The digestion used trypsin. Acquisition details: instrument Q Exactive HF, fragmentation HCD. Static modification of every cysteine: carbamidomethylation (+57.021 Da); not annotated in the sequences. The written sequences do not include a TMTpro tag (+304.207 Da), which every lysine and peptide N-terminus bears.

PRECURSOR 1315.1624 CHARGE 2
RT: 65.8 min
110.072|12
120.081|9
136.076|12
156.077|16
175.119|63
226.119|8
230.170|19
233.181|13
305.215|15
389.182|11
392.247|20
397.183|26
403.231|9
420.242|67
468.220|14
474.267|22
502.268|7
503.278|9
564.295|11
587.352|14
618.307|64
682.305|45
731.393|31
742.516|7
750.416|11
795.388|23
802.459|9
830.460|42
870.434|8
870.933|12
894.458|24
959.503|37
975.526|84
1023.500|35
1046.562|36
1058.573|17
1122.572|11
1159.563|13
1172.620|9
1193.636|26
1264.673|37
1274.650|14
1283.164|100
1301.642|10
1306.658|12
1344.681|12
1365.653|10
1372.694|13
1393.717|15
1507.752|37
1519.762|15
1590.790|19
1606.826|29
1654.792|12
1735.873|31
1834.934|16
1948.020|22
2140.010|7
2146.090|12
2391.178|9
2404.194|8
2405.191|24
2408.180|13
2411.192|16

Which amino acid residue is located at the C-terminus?
Arginine, R.

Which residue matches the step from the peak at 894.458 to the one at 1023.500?
Peak-to-peak difference 129.042; matches glutamate (E), residue mass 129.043.

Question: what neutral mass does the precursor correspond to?
2628.310 Da; that is (m/z − 1.00728) times 2.

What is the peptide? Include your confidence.
  DM(ox)DLVEVNEAFAPQYLAVER, near certain

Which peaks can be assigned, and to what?
precursor-CH4SO++ 1283.164
y8+ 975.526
b1+ 420.242
b3-CH4SO+ 618.307
y1+ 175.119
b3+ 682.305
b5-CH4SO+ 830.460
y11+ 1264.673
b6-CH4SO+ 959.503
y13+ 1507.752
y9+ 1046.562
b6+ 1023.500
b4-CH4SO+ 731.393
y15+ 1735.873
y14+ 1606.826
y10+ 1193.636
b5+ 894.458
b4+ 795.388
y4+ 474.267
y17+ 1948.020
a1+ 392.247
b12-CH4SO+ 1590.790
b7-CH4SO+ 1058.573
y16+ 1834.934
y12+ 1393.717
tag ion 305.215
b11-CH4SO+ 1519.762
y5+ 587.352
b10-CH4SO+ 1372.694
b12+ 1654.792
precursor-NH3++ 1306.658
y19-CH4SO+ 2146.090
imm Y 136.076
b7+ 1122.572
internal-PQY 389.182
y6+ 750.416
b9+ 1365.653
b2-CH4SO+ 503.278
imm F 120.081
y3+ 403.231
b8-CH4SO+ 1172.620
internal-PQ 226.119
internal-PQYL 502.268

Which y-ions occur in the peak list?
y1, y3, y4, y5, y6, y8, y9, y10, y11, y12, y13, y14, y15, y16 and y17.

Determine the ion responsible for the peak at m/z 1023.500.
The identity of the m/z 1023.500 peak is b6+: the first 6 residues (DMDLVE), charge 1+.